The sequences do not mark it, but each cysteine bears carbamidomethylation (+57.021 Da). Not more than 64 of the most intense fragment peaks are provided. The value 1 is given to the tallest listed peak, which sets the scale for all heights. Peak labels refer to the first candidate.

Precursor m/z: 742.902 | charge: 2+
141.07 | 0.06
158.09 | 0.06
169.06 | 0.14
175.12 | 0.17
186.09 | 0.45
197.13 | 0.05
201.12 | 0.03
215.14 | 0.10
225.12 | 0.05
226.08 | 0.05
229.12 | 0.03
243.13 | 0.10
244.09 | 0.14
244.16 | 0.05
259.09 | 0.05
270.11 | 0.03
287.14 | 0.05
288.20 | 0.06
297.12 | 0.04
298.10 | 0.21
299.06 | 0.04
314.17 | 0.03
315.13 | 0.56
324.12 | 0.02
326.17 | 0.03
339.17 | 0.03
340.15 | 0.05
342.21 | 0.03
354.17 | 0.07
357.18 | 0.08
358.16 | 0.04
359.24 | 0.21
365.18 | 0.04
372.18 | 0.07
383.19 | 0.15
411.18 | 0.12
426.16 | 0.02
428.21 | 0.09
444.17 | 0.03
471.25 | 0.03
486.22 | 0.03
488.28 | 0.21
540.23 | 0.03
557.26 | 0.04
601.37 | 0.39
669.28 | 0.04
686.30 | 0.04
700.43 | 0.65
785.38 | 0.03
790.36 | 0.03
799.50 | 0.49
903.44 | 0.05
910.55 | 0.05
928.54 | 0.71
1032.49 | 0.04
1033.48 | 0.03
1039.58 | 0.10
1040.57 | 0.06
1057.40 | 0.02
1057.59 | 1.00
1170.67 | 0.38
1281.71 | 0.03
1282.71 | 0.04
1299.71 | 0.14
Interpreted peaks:
m/z 175.12: y1
m/z 288.20: y2
m/z 359.24: y3
m/z 488.28: y4
m/z 601.37: y5
m/z 700.43: y6
m/z 799.50: y7
m/z 928.54: y8
m/z 1057.59: y9
m/z 1170.67: y10
m/z 1299.71: y11
m/z 186.09: b2
m/z 315.13: b3
m/z 428.21: b4
m/z 557.26: b5
m/z 686.30: b6
m/z 471.25: y4-17
m/z 1039.58: y9-18
m/z 1040.57: y9-17
m/z 1281.71: y11-18
m/z 169.06: b2-17
m/z 297.12: b3-18
m/z 298.10: b3-17
m/z 411.18: b4-17
m/z 540.23: b5-17
m/z 669.28: b6-17
m/z 158.09: a2
m/z 287.14: a3
m/z 201.12: int. EV-28
m/z 215.14: int. EL-28
m/z 225.12: int. EL-18
m/z 226.08: int. NE-18
m/z 229.12: int. EV
m/z 243.13: int. EL
m/z 244.09: int. NE
m/z 259.09: int. EE
m/z 314.17: int. LEA
m/z 339.17: int. NEL-18
m/z 340.15: int. EEV-18
m/z 354.17: int. ELE-18
m/z 357.18: int. NEL
m/z 358.16: int. EEV
m/z 372.18: int. ELE
m/z 486.22: int. NELE
m/z 1282.71: y11-18 M+1
Shortlist:
1. ANELEEVVLEAIR	99%
PTMs: none | Formula: C64H109N17O23 | Theoretical neutral mass: 1483.7882 Da | Cleavages seen: 11 of 12 | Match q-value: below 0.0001 | Source protein: Outer membrane efflux protein (tolC, Q6MP65) | Residues: 181-193 | Observed mass: 1483.789 Da

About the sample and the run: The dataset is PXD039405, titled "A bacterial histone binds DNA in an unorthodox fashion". Experimental condition: organism: Bdellovibrio bacteriovorus; material: cells; extract: whole cell extract; method: Q Exactive, HCD, 120 min gradient. Proteolysis: trypsin. For these spectra the fragmentation method was HCD.